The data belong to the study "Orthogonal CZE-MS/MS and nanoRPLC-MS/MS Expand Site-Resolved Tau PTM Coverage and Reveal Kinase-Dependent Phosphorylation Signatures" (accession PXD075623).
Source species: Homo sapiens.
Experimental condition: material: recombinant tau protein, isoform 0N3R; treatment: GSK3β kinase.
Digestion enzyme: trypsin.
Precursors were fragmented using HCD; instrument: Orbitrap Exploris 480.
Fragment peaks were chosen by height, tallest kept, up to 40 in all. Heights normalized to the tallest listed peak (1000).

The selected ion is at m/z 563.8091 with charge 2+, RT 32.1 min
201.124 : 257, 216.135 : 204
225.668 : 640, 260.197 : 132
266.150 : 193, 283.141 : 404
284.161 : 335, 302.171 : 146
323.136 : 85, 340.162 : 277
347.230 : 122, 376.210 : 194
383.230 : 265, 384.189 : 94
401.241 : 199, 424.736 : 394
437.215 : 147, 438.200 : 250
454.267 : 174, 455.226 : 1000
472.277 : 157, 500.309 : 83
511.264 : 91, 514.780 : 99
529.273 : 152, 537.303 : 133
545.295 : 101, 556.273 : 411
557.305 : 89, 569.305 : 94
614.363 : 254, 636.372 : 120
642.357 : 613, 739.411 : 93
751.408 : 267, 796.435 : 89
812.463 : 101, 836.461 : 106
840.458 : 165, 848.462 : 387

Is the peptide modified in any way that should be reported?
No reportable modification.

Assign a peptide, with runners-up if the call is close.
{"VTTVVATPGQGP": "very strong, 99%"}

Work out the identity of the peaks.
| m/z | ion |
|---|---|
| 455.226 | y5 |
| 556.273 | y6 |
| 201.124 | b2 |
| 302.171 | b3 |
| 401.241 | b4 |
| 500.309 | b5 |
| 283.141 | y3-H2O |
| 340.162 | y4-H2O |
| 438.200 | y5-NH3 |
| 284.161 | b3-H2O |
| 383.230 | b4-H2O |
| 384.189 | internal TPGQ |